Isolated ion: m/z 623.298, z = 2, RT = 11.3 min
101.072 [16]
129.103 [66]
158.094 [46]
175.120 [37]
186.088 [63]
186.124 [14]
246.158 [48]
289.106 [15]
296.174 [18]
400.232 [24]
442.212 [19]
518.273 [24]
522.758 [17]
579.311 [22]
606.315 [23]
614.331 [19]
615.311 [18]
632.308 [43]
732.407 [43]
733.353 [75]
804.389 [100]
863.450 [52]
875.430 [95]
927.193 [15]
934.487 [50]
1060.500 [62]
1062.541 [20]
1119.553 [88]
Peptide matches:
  NAGQAATAAEN[+0.9840]AR	very strong
Mods: deamidation on N11; Calculated monoisotopic mass: 1244.5745 Da; Intensity explained: 53%; Bond coverage: 7 of 12; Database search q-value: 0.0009; Observed mass: 1244.581 Da; Order not shown by the fragments: N1-A2, G3-Q4, A8-N11
Interpreted peaks: Imm-Q = 101.072, a2+ = 158.094, y1+ = 175.120, b2+ = 186.088, y2+ = 246.158, b5+ = 442.212, y6+ = 632.308, y7+ = 733.353, y8+ = 804.389, y9+ = 875.430, y11+ = 1060.500

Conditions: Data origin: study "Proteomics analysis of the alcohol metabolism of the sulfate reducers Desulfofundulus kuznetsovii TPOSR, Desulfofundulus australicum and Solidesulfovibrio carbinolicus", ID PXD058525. Sample details: material: cells; genotype: wild type; treatment: electron donor: methanol; dose: 20 mM; medium: sulfate basal medium with cobalt and vitamin B12; time: mid-exponential phase. Digestion enzyme: trypsin. Acquisition details: instrument Orbitrap Exploris 480, fragmentation HCD.